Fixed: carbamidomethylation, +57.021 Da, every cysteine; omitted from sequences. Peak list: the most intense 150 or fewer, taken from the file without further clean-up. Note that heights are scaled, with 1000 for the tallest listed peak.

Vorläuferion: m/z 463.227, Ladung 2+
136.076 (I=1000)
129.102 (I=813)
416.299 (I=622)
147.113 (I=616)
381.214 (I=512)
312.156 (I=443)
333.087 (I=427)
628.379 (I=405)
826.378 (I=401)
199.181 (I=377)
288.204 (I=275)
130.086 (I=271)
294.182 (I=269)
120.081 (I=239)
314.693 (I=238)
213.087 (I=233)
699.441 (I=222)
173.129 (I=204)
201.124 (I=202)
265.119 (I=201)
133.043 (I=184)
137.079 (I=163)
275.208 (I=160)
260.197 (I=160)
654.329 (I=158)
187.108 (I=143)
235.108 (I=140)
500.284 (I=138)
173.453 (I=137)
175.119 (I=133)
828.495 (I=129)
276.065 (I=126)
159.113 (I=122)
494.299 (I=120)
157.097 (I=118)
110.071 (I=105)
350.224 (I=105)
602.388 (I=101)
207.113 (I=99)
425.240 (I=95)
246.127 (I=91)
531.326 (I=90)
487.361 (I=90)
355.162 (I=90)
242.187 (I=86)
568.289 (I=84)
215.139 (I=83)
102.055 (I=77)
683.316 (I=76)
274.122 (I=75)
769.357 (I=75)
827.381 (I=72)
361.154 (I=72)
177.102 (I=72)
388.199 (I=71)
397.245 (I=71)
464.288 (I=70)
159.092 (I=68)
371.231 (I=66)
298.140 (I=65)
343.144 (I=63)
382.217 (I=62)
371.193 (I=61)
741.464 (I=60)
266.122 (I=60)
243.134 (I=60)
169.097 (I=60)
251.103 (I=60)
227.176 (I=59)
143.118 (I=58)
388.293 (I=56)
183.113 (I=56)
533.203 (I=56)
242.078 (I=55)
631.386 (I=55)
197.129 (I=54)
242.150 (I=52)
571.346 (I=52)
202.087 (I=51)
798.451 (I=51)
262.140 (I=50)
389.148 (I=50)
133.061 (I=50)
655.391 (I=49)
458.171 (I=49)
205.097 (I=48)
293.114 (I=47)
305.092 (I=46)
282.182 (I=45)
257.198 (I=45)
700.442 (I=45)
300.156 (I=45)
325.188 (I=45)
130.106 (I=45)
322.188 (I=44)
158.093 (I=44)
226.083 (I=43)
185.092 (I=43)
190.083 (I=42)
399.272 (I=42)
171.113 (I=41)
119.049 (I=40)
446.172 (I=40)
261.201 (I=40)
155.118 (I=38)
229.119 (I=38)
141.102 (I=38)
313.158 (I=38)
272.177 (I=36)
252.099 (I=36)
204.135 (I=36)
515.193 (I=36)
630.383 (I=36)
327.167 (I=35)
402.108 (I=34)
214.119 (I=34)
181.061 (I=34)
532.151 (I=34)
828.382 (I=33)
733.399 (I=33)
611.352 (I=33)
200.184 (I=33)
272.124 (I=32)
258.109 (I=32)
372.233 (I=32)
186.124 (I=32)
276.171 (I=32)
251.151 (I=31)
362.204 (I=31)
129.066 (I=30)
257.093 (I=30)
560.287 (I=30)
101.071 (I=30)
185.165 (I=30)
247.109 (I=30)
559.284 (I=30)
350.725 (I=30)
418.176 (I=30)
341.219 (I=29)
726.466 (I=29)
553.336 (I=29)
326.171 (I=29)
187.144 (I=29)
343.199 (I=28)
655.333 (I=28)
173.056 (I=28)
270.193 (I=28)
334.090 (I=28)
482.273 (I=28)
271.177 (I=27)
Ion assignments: 120.081 = F immonium | 129.102 = a2 | 130.086 = y1-NH3 | 130.106 = a2 M+1 | 133.043 = C(cam) immonium | 147.113 = y1 | 157.097 = b2 | 272.124 = b3 | 276.171 = y2-H2O | 294.182 = y2 | 333.087 = internal-GDC | 334.090 = internal-GDC M+1 | 343.144 = internal-CIS-H2O | 361.154 = internal-CIS | 381.214 = y3 | 382.217 = y3 M+1 | 389.148 = internal-DCI | 446.172 = internal-GDCI | 494.299 = y4 | 654.329 = y5 | 655.333 = y5 M+1 | 769.357 = y6 | 826.378 = y7 | 827.381 = y7 M+1 | 828.382 = y7 M+2
Best hit: VGDCISFK - very high, 99%
Formula: C40H64N10O13S
Theoretical neutral mass: 924.4375 Da
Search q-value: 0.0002
Species: Fusobacterium nucleatum
Observed mass: 924.439 Da
Stretches of unproven order: none

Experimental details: Biological source: Fusobacterium nucleatum subsp. nucleatum ATCC 23726. Conditions of this sample: strain: ATCC 23726; material: cells; genome: NZ_CP028109.1. Protein cleavage by trypsin. Mass spectrometer: Orbitrap Fusion. Fragmentation method: HCD.